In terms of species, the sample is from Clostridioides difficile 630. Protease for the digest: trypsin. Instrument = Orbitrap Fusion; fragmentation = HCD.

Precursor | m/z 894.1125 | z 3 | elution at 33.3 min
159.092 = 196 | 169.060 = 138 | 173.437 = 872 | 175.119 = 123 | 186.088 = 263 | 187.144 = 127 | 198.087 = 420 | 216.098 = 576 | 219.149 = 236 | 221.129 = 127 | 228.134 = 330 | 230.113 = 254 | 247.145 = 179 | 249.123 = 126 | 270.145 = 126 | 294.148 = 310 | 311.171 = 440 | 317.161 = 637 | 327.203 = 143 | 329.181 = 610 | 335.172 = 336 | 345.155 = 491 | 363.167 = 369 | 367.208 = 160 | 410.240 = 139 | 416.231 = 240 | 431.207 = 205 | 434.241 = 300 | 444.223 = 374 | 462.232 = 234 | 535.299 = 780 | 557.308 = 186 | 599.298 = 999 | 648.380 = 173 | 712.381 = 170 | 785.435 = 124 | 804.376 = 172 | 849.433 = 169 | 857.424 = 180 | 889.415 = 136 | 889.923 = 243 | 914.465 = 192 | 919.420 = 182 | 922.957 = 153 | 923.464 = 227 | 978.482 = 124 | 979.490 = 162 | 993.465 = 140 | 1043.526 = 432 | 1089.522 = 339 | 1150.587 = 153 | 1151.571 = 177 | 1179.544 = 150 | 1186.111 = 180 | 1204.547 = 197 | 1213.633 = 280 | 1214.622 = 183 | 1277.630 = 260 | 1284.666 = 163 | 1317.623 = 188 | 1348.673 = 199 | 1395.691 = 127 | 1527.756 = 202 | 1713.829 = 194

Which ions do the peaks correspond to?
159.092 -> W immonium, 198.087 -> b3-H2O+, 216.098 -> b3+, 294.148 -> y2+, 311.171 -> LNT-H2O internal, 327.203 -> VLN internal, 329.181 -> LNT internal, 335.172 -> a4+, 345.155 -> b4-H2O+, 363.167 -> b4+, 367.208 -> y3-CH4SO+, 431.207 -> y3+, 434.241 -> a5+, 444.223 -> b5-H2O+, 462.232 -> b5+, 535.299 -> y5-CH4SO+, 557.308 -> b6-H2O+, 599.298 -> y5+, 648.380 -> y6-CH4SO+, 712.381 -> y6+, 849.433 -> y7+, 857.424 -> y15-CH4SO++, 889.415 -> y15++, 889.923 -> y15++ iso1, 978.482 -> y8+, 1043.526 -> y9-CH4SO+, 1089.522 -> y9-H2O+, 1150.587 -> y20-H2O++, 1213.633 -> y11-CH4SO+, 1277.630 -> y11+, 1284.666 -> y12-CH4SO+, 1348.673 -> y12+, 1527.756 -> y14-CH4SO+, 1713.829 -> y15-CH4SO+

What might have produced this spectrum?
{"GGTFVLNTIWDQAGLEEHLPAHM[+15.9949]K": "near certain"}

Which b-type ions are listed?
b3, b4 and b5.

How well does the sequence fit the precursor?
Compared with the calculated m/z (894.1111), the error amounts to +1.5 ppm.

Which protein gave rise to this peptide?
Pyruvate:ferredoxin oxidoreductase (pfo, Q183B6), residues 506 to 529.